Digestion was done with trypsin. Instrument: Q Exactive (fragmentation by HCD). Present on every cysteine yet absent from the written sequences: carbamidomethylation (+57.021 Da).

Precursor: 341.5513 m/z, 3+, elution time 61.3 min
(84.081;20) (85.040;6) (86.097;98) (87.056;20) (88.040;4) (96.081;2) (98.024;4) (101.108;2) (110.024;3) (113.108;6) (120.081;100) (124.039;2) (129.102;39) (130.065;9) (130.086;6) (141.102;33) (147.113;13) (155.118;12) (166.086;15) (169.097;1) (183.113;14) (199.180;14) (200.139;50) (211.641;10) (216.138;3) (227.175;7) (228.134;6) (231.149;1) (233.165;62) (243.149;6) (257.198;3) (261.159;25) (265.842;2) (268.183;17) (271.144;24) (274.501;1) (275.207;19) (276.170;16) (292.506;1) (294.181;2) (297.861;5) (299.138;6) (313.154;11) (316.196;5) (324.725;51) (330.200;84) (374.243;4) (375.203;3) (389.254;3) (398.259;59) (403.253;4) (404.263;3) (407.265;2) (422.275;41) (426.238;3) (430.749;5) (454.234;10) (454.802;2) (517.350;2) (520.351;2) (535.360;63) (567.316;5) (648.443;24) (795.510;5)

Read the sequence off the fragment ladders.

From precursor m/z 341.5513 and charge 3+, the neutral mass comes to 1021.632 Da.

Starting from water plus a proton (19.018), the y series reads from the C-terminus:
y1 147.113: +128.095 = K
y2 275.207: +128.094 = K
y3 422.275: +147.068 = F
y4 535.360: +113.085 = L/I
y5 648.443: +113.083 = L/I
y6 795.510: +147.067 = F
From the last y ion up to MH+: 227.13 = a gap (could be A + R, or L/I + N, or Q + V, in either order)

b ladder, starting at 1.007 for a proton, read from the N-terminus:
b2 228.134: +227.127 = a gap (could be A + R, or L/I + N, or Q + V, in either order)
b3 375.203: +147.069 = F

So far the sequence reads [227.127 Da]FLLFKK, with masses in place of the unread parts. I and L are not distinguished.

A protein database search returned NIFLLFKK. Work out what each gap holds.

Gap 227.127 -> NI (227.127)
Its calculated mass is 1021.632 Da, and the precursor gives 1021.632.

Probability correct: 99%
Peak identities:
84.081,K-NH3 immonium
86.097,L/I immonium
87.056,a1
101.108,K immonium
120.081,F immonium
129.102,y1-H2O
130.086,y1-NH3
147.113,y1
199.180,internal-LL-CO
200.139,a2
211.641,y3^2
227.175,internal-LL
228.134,b2
233.165,internal-IF-CO
257.198,y2-H2O
261.159,internal-IF
265.842,y6^3
268.183,y4^2
275.207,y2
276.170,internal-FK
324.725,y5^2
374.243,internal-IFL
375.203,b3
389.254,internal-LFK
398.259,y6^2
404.263,y3-H2O
422.275,y3
454.802,y7^2
517.350,y4-H2O
535.360,y4
648.443,y5
795.510,y6